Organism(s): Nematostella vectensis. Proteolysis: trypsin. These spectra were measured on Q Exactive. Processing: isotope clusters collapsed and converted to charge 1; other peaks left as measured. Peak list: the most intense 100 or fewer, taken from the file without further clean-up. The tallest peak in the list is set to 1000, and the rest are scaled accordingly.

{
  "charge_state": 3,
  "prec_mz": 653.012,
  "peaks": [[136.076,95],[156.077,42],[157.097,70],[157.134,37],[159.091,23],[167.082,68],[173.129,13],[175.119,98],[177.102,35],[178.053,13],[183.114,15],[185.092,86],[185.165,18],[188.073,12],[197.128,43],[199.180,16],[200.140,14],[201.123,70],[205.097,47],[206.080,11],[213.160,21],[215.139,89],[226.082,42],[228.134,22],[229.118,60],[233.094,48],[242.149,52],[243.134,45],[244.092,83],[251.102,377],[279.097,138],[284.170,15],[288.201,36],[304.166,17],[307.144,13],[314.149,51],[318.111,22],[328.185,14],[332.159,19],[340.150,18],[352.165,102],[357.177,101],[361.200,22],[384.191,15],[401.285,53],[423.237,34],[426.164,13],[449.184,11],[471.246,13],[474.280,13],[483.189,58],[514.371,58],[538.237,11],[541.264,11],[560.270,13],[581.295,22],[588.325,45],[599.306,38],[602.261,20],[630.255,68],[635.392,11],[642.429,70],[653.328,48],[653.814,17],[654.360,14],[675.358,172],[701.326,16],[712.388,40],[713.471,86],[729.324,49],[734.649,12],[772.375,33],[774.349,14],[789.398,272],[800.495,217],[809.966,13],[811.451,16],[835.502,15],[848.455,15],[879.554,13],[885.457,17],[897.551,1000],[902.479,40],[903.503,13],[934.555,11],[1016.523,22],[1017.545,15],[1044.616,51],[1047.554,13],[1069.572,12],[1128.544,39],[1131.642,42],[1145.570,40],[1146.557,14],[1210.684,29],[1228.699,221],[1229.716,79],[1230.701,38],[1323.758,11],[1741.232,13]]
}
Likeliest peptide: DYFGFVPSFPSAQLLIR (prob. 99%)
Mods: none
Chemical formula: C95H137N21O24
Calculated mass: 1956.0145 Da
Protein: tRNA (cytosine(34)-C(5))-methyltransferase (NEMVEDRAFT_v1g20689, A7SAM8)
Organism: Nematostella vectensis
Measured neutral mass: 1956.014 Da
Ions assigned: 175.119 is y1; 288.201 is y2; 401.285 is y3; 514.371 is y4; 642.429 is y5; 713.471 is y6; 800.495 is y7; 897.551 is y8; 1044.616 is y9; 1131.642 is y10; 1228.699 is y11; 279.097 is b2; 426.164 is b3; 483.189 is b4; 630.255 is b5; 729.324 is b6; 879.554 is y8-H2O; 1210.684 is y11-H2O; 251.102 is a2; 602.261 is a5; 701.326 is a6; 157.097 is internal-PS-CO; 167.082 is internal-PS-H2O; 177.102 is internal-FG-CO; 185.092 is internal-PS; 197.128 is internal-VP; 205.097 is internal-FG; 242.149 is internal-QL; 304.166 is internal-GFV; 314.149 is internal-PSF-H2O; 332.159 is internal-PSF; 352.165 is internal-FGF; 136.076 is imm(Y)